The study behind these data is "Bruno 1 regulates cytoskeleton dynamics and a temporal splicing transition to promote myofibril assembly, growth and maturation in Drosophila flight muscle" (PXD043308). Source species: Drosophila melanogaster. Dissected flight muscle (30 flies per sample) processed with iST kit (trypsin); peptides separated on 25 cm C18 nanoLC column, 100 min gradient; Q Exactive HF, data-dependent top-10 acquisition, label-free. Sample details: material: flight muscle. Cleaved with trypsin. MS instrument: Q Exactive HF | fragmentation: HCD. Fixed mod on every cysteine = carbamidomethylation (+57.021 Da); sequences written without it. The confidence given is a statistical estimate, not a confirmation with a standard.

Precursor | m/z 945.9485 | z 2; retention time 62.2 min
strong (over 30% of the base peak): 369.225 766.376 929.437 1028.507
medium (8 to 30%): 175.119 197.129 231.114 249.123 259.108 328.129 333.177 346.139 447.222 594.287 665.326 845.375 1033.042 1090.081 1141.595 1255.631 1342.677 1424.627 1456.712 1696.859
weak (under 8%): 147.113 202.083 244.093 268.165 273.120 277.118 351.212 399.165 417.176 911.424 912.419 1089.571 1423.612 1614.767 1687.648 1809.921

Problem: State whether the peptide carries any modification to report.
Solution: No, none.

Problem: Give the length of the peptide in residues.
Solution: Residues: 17.

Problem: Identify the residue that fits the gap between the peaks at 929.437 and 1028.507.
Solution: Gap of 99.070 observed, consistent with residue mass 99.068 for valine (V).

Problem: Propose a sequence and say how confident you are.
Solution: EFSANSNLVYTAFNGEK
Confidence: 0.99

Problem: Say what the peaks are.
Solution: y1 at 147.113; y3 at 333.177; y4 at 447.222; y5 at 594.287; y6 at 665.326; y7 at 766.376; y8 at 929.437; y9 at 1028.507; y10 at 1141.595; y11 at 1255.631; y12 at 1342.677; y13 at 1456.712; y15 at 1614.767; b2 at 277.118; y8-H2O at 911.424; y8-NH3 at 912.419; b2-H2O at 259.108; b3-H2O at 346.139; b4-H2O at 417.176; b8-H2O at 845.375; a2 at 249.123; int. NS at 202.083; int. SAN at 273.120

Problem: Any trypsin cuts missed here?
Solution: It has none.

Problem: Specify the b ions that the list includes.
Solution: b2.